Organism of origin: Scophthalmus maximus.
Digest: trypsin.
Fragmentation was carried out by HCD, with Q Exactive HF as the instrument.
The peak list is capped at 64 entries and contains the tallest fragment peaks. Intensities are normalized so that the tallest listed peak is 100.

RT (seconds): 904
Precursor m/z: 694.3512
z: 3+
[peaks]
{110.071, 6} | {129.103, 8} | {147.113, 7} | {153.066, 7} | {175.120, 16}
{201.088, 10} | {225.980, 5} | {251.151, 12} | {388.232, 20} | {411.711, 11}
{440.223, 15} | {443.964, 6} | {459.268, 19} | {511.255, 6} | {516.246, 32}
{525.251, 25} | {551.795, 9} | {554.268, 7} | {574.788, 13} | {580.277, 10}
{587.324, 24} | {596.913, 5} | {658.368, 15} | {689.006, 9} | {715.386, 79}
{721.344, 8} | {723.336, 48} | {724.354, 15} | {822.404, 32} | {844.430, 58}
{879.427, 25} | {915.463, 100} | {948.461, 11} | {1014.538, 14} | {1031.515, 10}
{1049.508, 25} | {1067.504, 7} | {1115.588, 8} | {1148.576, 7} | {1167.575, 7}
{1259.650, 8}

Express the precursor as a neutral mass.
Multiplying (m/z − 1.00728) by 3 gives a neutral mass of 2080.032 Da.

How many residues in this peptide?
Residues: 23.

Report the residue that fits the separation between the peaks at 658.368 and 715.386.
The gap equals 57.018 and corresponds to glycine (G), which has a residue mass of 57.021.

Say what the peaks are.
915.46 y10, 715.39 y8, 844.43 y9, 723.34 b8, 822.40 b9, 525.25 b12-H2O 2+, 1049.51 b12-H2O, 879.43 b10, 587.32 y6, 388.23 y4, 459.27 y5, 175.12 y1, 658.37 y7, 440.22 b10 2+, 1014.54 y11, 574.79 b13-H2O 2+, 251.15 b2, 948.46 b11-H2O, 411.71 b9 2+, 201.09 int(EA), 1115.59 y12, 1259.65 y14, 1067.50 b12, 1148.58 b13-H2O, 110.07 H immonium

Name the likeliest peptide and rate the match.
LHEASGGAVGSTVAEGAQAGGVR
Confidence: 0.99

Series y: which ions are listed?
y1, y4, y5, y6, y7, y8, y9, y10, y11, y12 and y14.

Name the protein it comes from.
Putative SHC-transforming protein 2 (SMAX5B_022546, A0A2U9C340), residues 577 to 599.

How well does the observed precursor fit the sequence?
+1.0 ppm, based on a calculated m/z of 694.3505.